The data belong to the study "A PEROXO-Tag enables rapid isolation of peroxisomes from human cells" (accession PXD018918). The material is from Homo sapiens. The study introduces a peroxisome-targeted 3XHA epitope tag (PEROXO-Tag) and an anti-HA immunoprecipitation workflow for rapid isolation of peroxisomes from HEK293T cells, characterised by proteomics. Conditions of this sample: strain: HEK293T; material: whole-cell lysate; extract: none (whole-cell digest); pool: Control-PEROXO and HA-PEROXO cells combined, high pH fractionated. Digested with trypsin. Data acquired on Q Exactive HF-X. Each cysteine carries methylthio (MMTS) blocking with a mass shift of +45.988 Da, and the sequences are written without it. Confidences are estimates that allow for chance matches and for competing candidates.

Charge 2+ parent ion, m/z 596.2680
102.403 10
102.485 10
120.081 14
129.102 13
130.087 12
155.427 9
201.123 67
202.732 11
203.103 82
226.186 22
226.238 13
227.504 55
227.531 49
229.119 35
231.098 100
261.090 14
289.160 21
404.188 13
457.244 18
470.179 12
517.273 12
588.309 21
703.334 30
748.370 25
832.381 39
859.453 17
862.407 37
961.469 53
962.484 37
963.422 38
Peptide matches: {"DIMEDAIDNR": "99%"}
PTMs: none
Formula: C47H78N14O20S
Monoisotopic mass: 1190.5238 Da
Mass error: -1.9 ppm
Backbone bonds with an ion: 7 of 9
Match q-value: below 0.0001
Observed mass: 1190.521 Da
Residues whose order the peaks leave open: D1-I2, N9-R10
Explained peaks:
| m/z | ion |
|---|---|
| 201.123 | a2 |
| 229.119 | b2 |
| 289.160 | y2 |
| 404.188 | y3 |
| 517.273 | y4 |
| 588.309 | y5 |
| 703.334 | y6 |
| 832.381 | y7 |
| 963.422 | y8 |